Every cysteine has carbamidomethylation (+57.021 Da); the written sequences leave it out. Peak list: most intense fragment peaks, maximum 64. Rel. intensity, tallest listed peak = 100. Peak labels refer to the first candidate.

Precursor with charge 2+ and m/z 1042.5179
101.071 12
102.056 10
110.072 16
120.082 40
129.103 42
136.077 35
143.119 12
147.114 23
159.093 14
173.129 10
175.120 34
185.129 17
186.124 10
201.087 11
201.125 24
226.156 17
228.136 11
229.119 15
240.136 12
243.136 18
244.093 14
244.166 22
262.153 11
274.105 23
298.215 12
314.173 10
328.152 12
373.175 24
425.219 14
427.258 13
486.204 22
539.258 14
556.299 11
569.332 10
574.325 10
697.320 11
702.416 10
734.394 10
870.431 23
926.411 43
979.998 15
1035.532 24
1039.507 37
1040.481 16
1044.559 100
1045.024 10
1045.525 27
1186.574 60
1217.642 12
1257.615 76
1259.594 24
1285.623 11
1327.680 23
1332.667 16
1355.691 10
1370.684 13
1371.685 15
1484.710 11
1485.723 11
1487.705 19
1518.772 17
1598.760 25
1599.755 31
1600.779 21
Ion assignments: 175.120 [y1], 262.153 [y2], 425.219 [y3], 539.258 [y4], 926.411 [y7], 1039.507 [y8], 1186.574 [y9], 1257.615 [y10], 1370.684 [y11], 1484.710 [y12], 1598.760 [y13], 201.125 [b2], 373.175 [b4], 1045.525 [b10], 240.136 [b3-H2O], 697.320 [b7-NH3], 173.129 [a2], 274.105 [internal TGD], 120.082 [imm. F], 136.077 [imm. Y], 1371.685 [y11 M+1], 1485.723 [y12 M+1], 1599.755 [y13 M+1]
What it could be: {"VTGDINNLAFINCINYSR": "99%"}
Modifications: only the fixed ones
Molecular formula: C90H142N26O29S
Theoretical neutral mass: 2083.0157 Da
Matched intensity: 45%
Source protein: Nucleoporin (CAALFM_CR00230WA, A0A1D8PRM4)
Observed mass: 2083.021 Da
Order not fixed by the main ion series: V1-T2, G3-D4, N12-I14

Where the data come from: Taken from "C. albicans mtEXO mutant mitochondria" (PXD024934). Species of origin: Candida albicans. The sample: material: isolated mitochondria; extract: FASP trypsin digest. Proteins were digested with trypsin. Acquired on LTQ Orbitrap Elite with HCD.